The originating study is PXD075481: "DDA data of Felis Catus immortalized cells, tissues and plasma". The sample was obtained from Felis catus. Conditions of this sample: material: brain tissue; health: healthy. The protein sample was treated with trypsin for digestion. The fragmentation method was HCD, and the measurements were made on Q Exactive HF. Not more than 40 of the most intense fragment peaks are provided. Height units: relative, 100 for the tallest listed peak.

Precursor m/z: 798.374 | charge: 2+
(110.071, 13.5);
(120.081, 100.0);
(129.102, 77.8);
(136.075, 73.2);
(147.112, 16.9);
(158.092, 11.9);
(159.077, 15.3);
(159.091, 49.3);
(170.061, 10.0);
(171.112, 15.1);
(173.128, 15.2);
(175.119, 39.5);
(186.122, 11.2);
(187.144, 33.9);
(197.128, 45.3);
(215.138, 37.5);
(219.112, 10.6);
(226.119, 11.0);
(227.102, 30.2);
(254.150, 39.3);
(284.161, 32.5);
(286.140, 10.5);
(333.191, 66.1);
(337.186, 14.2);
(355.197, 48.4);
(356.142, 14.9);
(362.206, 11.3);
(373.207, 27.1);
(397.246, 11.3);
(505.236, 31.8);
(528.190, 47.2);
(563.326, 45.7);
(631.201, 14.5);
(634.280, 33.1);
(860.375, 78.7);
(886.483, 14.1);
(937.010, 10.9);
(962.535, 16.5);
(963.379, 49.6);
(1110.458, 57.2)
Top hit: ASLTLFCPEEGDWK
Confidence: secure
Could also be: none close
PTMs: none
Molecular formula: C72H106N16O23S
Calculated monoisotopic mass: 1594.7337 Da
Matched intensity: 70%
Bonds covered: 9 of 13
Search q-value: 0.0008
From protein: Microtubule associated protein 1B (MAP1B, A0ABI7Y8G7)
Location: 184-197
Taxon: Felis catus
Precursor neutral mass: 1594.733 Da
Order taken from the database: A1-S2, L3-T4, P8-E9, G11-D12
Annotation:
* 147.112 = y1+
* 333.191 = y2+
* 505.236 = y4+
* 634.280 = y5+
* 860.375 = y7+
* 963.379 = y8+
* 1110.458 = y9+
* 159.077 = b2+
* 373.207 = b4+
* 129.102 = y1-H2O+
* 254.150 = b3-H2O+
* 355.197 = b4-H2O+
* 187.144 = LT-CO internal
* 197.128 = LT-H2O internal
* 215.138 = LT internal
* 227.102 = PE internal
* 356.142 = PEE internal
* 362.206 = TLF internal
* 528.190 = PEEGD internal
* 120.081 = imm F
* 159.091 = imm W